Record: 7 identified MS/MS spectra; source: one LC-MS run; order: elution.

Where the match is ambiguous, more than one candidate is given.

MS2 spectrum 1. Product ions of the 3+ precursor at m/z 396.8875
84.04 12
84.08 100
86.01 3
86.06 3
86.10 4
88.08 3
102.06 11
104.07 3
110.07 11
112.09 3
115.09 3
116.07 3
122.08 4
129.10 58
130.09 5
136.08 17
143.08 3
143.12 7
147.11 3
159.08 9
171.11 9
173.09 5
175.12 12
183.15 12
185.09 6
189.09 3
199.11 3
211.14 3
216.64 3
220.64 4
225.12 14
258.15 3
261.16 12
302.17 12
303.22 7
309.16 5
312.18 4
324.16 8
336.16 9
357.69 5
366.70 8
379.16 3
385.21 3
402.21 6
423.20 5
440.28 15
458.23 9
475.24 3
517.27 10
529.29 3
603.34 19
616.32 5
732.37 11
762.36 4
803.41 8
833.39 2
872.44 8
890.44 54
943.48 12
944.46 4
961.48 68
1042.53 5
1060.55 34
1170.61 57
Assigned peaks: 147.11 -> y1, 303.22 -> y2, 440.28 -> y3, 220.64 -> y3(2+), 603.34 -> y4, 302.17 -> y4(2+), 732.37 -> y5, 803.41 -> y6, 402.21 -> y6(2+), 890.44 -> y7, 961.48 -> y8, 1060.55 -> y9, 1042.53 -> b9, 129.10 -> y1-18, 130.09 -> y1-17, 357.69 -> y5-18(2+), 872.44 -> y7-18, 943.48 -> y8-18, 944.46 -> y8-17, 211.14 -> b2-17, 143.12 -> int VA-28, 159.08 -> int AS, 171.11 -> int VA, 258.15 -> int VAS, 84.04 -> immonium E-18, 84.08 -> immonium K-17, 102.06 -> immonium E, 110.07 -> immonium H, 112.09 -> immonium R-17, 136.08 -> immonium Y
Call: KVASAEYHRK
Assignment confidence: 99%
Formula: C52H85N17O15
Theoretical neutral mass: 1187.6411 Da
Mass error: -0.4 ppm
Cleavages seen: 9 of 9
Species: Homo sapiens
Measured neutral mass: 1187.641 Da
Residues the ladder does not order: none

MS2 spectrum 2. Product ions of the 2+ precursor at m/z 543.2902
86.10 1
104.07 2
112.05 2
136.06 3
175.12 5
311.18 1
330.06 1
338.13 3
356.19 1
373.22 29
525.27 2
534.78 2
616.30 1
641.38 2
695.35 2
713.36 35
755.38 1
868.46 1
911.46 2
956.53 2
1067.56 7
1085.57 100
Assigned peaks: 175.12 -> y1, 373.22 -> y3, 616.30 -> y5, 956.53 -> y8, 713.36 -> b6, 911.46 -> b8, 356.19 -> y3-17, 755.38 -> y6-17, 868.46 -> y7-17, 695.35 -> b6-18, 1085.57 -> parent, 86.10 -> immonium L/I
Call: EAIRQDPTR
Assignment confidence: 99%
Formula: C44H76N16O16
Theoretical neutral mass: 1084.5625 Da
Mass error: +3.1 ppm
Cleavages seen: 4 of 8
Species: Homo sapiens
Measured neutral mass: 1084.566 Da
Residues the ladder does not order: A2-R4, Q5-D6, P7-T8

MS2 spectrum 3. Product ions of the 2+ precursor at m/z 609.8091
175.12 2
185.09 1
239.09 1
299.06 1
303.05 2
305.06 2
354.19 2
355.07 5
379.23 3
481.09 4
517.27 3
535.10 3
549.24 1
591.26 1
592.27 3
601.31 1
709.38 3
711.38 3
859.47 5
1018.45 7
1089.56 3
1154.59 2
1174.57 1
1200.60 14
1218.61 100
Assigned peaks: 175.12 -> y1, 517.27 -> y5, 859.47 -> y8, 1089.56 -> y10, 601.31 -> parent-17(2+), 1218.61 -> parent
Call: ETESRVPGSTR
Assignment confidence: 90%
Formula: C48H83N17O20
Theoretical neutral mass: 1217.6000 Da
Mass error: +3.0 ppm
Cleavages seen: 4 of 10
Species: Homo sapiens
Measured neutral mass: 1217.604 Da
Residues the ladder does not order: T2-E3, S4-V6, P7-T10

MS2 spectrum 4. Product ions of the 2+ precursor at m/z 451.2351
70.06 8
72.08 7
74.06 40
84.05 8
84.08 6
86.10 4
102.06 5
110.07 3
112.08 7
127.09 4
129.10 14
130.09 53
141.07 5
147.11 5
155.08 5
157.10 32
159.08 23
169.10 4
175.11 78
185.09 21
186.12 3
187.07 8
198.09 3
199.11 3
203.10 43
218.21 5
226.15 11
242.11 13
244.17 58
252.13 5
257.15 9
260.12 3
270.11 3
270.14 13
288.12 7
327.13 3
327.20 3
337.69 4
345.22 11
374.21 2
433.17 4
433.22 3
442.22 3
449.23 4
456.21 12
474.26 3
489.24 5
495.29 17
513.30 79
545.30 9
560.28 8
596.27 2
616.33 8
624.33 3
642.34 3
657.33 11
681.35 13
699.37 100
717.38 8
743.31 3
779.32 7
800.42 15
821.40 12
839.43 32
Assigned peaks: 147.11 -> y1, 244.17 -> y2, 345.22 -> y3, 513.30 -> y5, 257.15 -> y5(2+), 642.34 -> y6, 699.37 -> y7, 800.42 -> y8, 203.10 -> b2, 260.12 -> b3, 129.10 -> y1-18, 130.09 -> y1-17, 226.15 -> y2-18, 327.20 -> y3-18, 495.29 -> y5-18, 624.33 -> y6-18, 681.35 -> y7-18, 185.09 -> b2-18, 242.11 -> b3-18, 74.06 -> a1, 175.11 -> a2, 141.07 -> int TG-18, 159.08 -> int TG, 169.10 -> int PA, 187.07 -> int GE, 199.11 -> int TP, 252.13 -> int PAT-18, 270.11 -> int TGE-18, 270.14 -> int PAT, 288.12 -> int TGE, 84.05 -> immonium E-18, 84.08 -> immonium K-17, 102.06 -> immonium E
Call: TTGEPATPK
Assignment confidence: 99%
Formula: C38H64N10O15
Theoretical neutral mass: 900.4553 Da
Mass error: +0.4 ppm
Cleavages seen: 7 of 8
Species: Homo sapiens
Measured neutral mass: 900.456 Da
Residues the ladder does not order: P5-A6

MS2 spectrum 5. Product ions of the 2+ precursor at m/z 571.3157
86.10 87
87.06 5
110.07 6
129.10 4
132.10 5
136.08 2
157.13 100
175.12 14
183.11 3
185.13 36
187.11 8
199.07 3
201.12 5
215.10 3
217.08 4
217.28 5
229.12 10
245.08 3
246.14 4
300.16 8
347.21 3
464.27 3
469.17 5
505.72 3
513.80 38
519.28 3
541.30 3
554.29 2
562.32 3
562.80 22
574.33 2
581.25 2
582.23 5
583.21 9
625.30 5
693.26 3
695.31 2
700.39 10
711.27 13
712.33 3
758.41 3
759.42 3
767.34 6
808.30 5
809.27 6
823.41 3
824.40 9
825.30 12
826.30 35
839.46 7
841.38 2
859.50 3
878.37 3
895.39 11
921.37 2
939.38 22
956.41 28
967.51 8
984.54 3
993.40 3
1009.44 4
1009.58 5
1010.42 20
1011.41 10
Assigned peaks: 175.12 -> y1, 700.39 -> y5, 464.27 -> y7(2+), 513.80 -> y8(2+), 215.10 -> b2, 839.46 -> b7, 967.51 -> b8, 1009.58 -> y8-17, 187.11 -> a2, 562.32 -> parent-18(2+), 562.80 -> parent-17(2+), 86.10 -> immonium L/I, 110.07 -> immonium H
Call: DVARHFIQR
Assignment confidence: 90%
Formula: C50H80N18O13
Theoretical neutral mass: 1140.6152 Da
Mass error: +1.4 ppm
Cleavages seen: 5 of 8
Species: Homo sapiens
Measured neutral mass: 1140.617 Da
Residues the ladder does not order: A3-R4, H5-I7
Further peaks fit a co-eluting peptide: ALDESHNQNL [z=2] - 132.10 -> y1, 185.13 -> b2, 246.14 -> y2, 300.16 -> b3, 625.30 -> y5, 767.34 -> b7, 841.38 -> y7, 895.39 -> b8, 956.41 -> y8, 1009.44 -> b9

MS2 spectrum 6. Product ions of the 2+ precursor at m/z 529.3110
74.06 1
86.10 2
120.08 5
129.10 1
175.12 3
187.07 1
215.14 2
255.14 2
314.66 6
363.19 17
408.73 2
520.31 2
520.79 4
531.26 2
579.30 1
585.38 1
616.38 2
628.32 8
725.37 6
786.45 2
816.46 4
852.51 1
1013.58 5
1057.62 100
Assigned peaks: 175.12 -> y1, 585.38 -> y5, 786.45 -> b8, 255.14 -> y2-17, 852.51 -> y8-17, 74.06 -> a1, 520.31 -> parent-18(2+), 520.79 -> parent-17(2+), 1057.62 -> parent, 86.10 -> immonium L/I
Call: TSAGRITVPR
Assignment confidence: 90%
Formula: C44H80N16O14
Theoretical neutral mass: 1056.6040 Da
Mass error: +3.3 ppm
Cleavages seen: 3 of 9
Species: Homo sapiens
Measured neutral mass: 1056.607 Da
Residues the ladder does not order: T1-R5, I6-V8

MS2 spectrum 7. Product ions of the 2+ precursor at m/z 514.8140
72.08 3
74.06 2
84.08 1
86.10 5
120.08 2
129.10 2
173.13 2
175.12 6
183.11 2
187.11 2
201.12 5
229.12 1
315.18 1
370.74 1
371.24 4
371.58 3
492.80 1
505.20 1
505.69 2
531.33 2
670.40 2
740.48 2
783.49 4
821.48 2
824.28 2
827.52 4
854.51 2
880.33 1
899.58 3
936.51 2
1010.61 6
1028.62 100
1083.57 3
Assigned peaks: 175.12 -> y1, 531.33 -> y5, 899.58 -> y8, 229.12 -> b2, 783.49 -> b7, 854.51 -> b8, 670.40 -> y6-17, 201.12 -> a2, 1028.62 -> parent, 72.08 -> immonium V, 74.06 -> immonium T, 86.10 -> immonium L/I
Call: EVIRALTAR
Assignment confidence: 99%
Formula: C44H81N15O13
Theoretical neutral mass: 1027.6138 Da
Mass error: -0.4 ppm
Cleavages seen: 5 of 8
Species: Homo sapiens
Measured neutral mass: 1027.613 Da
Residues the ladder does not order: I3-R4, A5-T7

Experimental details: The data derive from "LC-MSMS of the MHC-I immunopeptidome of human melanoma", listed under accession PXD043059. The sample analysed here came from Homo sapiens. Experimental condition: extract: MHC class I immunoprecipitated peptides. Prep note: protease digestion skipped. Tandem mass spectra were obtained on orbitrap.